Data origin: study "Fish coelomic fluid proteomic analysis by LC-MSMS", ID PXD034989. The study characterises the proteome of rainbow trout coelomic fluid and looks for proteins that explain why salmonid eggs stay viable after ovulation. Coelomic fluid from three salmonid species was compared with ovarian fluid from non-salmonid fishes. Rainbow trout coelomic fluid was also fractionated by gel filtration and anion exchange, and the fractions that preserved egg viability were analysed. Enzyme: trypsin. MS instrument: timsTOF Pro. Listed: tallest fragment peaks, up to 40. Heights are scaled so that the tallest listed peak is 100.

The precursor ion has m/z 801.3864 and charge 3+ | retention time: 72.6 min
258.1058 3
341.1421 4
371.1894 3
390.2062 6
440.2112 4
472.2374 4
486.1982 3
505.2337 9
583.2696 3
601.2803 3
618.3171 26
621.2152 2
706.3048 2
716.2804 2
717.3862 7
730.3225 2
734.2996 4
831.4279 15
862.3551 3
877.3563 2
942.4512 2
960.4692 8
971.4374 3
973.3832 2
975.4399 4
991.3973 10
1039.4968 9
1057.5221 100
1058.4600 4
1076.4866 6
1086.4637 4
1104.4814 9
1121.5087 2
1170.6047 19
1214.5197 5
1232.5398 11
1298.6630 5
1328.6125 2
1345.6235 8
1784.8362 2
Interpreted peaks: [(390.2062, "y4"), (505.2337, "y5 +D"), (618.3171, "y6 +I"), (717.3862, "y7 +V"), (831.4279, "y8 +N"), (960.4692, "y9 +E"), (1057.5221, "y10 +P"), (1170.6047, "y11 +L"), (1298.6630, "y12 +Q"), (258.1058, "b3 +GEA"), (371.1894, "b4 +L"), (472.2374, "b5 +T"), (601.2803, "b6 +E"), (730.3225, "b7 +E"), (877.3563, "b8 +M(+15.99)"), (991.3973, "b9 +N"), (1104.4814, "b10 +I"), (1232.5398, "b11 +Q"), (1345.6235, "b12 +L"), (1784.8362, "b16"), (942.4512, "y9-H2O"), (583.2696, "b6-H2O"), (973.3832, "b9-H2O"), (1086.4637, "b10-H2O"), (1214.5197, "b11-H2O"), (1076.4866, "a10"), (341.1421, "PEN internal"), (440.2112, "PENV internal")]
Candidate: GEALTEEM(+15.99)NIQLPENVIDGSAR, high
Calculated monoisotopic mass: 2401.1431 Da
Intensity explained: 87%
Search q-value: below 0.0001
Precursor neutral mass: 2401.137 Da
Stretches of unproven order: G1-A3, G19-R22